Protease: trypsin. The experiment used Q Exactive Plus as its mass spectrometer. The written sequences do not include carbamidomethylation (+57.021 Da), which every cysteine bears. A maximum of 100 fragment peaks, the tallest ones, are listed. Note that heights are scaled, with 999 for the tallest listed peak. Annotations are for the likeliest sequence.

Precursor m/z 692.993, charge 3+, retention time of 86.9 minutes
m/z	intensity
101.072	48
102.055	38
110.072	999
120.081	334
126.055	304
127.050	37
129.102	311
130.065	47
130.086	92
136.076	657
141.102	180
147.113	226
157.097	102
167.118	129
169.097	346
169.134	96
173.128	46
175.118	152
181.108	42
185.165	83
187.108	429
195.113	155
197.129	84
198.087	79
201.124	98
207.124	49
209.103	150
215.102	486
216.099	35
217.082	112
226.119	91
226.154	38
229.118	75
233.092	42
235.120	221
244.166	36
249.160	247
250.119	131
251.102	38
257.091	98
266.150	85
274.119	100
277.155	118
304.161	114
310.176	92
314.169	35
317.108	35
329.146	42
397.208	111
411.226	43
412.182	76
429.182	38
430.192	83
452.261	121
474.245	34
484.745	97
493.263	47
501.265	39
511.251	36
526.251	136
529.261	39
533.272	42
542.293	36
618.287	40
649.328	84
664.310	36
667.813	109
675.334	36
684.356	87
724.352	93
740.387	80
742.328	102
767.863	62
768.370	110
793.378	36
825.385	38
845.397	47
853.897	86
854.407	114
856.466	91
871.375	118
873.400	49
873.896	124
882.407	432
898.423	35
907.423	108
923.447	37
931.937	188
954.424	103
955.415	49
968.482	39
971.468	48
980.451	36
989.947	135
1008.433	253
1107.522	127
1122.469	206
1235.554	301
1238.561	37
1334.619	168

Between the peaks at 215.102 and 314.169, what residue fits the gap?
Measured gap 99.067 versus residue mass 99.068: a match to valine (V).

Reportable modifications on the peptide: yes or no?
No, nothing to report.

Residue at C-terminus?
K (lysine).

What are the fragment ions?
y1 +K 147.113, y2 +Y 310.176, y3 +S 397.208, y4 +E 526.251, y6 +TD 742.328, y7 +E 871.375, y8 +H 1008.433, y9 +N 1122.469, y10 +L 1235.554, y11 +V 1334.619, y11^2 667.813, y12^2 +L 724.352, y14^2 +DS 825.385, y15^2 +G 853.897, y16^2 +G 882.407, y17^2 +V 931.937, b2 +VD 215.102, b3 +V 314.169, y1-18 129.102, y1-17 130.086, y16-18^2 873.400, y16-17^2 873.896, y18-18^2 980.451, a2 187.108, int(VG) 157.097, int(SL-28) 173.128, int(SL) 201.124, int(TD) 217.082, int(SY-18) 233.092, int(SY) 251.102, int(GGDS) 317.108, int(DVGG) 329.146, immonium E 102.055, immonium H 110.072, immonium Y 136.076

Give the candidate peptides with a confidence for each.
VDVGGDSLVLNHETDESYK
Est. probability: 0.99
Next best: none close

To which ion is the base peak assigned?
m/z 110.072 = immonium H; the immonium ion of histidine.

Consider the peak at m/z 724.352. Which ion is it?
For m/z 724.352, the assignment is y12^2: the last 12 residues (LVLNHETDESYK), charge 2+.

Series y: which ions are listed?
y1, y2, y3, y4, y6, y7, y8, y9, y10, y11, y12, y14, y15, y16 and y17.